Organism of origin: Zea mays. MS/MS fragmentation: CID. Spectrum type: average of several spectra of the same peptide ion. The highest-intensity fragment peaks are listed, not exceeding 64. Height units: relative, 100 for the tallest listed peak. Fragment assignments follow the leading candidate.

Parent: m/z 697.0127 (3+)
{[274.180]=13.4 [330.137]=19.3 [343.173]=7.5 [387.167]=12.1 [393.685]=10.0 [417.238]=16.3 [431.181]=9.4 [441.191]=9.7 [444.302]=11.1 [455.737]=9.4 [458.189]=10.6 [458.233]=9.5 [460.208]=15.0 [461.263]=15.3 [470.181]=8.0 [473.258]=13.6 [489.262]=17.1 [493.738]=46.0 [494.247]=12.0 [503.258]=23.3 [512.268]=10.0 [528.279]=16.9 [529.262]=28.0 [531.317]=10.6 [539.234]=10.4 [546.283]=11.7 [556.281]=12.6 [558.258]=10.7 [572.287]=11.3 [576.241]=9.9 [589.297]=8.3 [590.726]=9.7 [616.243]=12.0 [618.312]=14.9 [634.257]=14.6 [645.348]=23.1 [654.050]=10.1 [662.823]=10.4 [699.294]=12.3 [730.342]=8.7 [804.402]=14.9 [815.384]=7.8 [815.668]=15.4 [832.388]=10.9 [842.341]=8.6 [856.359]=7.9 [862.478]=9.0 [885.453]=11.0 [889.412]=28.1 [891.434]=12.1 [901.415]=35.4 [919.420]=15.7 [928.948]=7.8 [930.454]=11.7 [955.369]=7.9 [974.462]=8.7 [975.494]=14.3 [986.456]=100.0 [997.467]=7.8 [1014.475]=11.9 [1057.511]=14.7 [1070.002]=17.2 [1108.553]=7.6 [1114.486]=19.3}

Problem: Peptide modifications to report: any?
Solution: No modifications to list.

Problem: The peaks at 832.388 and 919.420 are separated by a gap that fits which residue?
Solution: Difference 87.032, in line with serine (S) (residue mass 87.032).

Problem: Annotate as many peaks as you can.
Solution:
mz,ion
417.238,y3
546.283,y4
645.348,y5
889.412,y7
986.456,y8
493.738,y8++
1057.511,y9
529.262,y9++
589.297,b6
832.388,b8
919.420,b9
528.279,y4-H2O
330.137,b3-H2O
387.167,b4-H2O
458.189,b5-H2O
901.415,b9-H2O
1014.475,b10-H2O
804.402,a8
891.434,a9
441.191,int PDEV
458.233,int WSLA
494.247,y8++ isotope

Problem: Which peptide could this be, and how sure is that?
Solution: EFAGALGWSLAPDEVEELR
P(correct): 99%

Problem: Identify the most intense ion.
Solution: m/z 986.456 is identified as y8, representing the last 8 residues (PDEVEELR), charge 1+.

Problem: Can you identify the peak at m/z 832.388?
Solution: Ion b8 is the peak at m/z 832.388: the first 8 residues (EFAGALGW), charge 1+.

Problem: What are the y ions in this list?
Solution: y3, y4, y5, y7, y8 and y9.

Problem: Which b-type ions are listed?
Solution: b6, b8 and b9.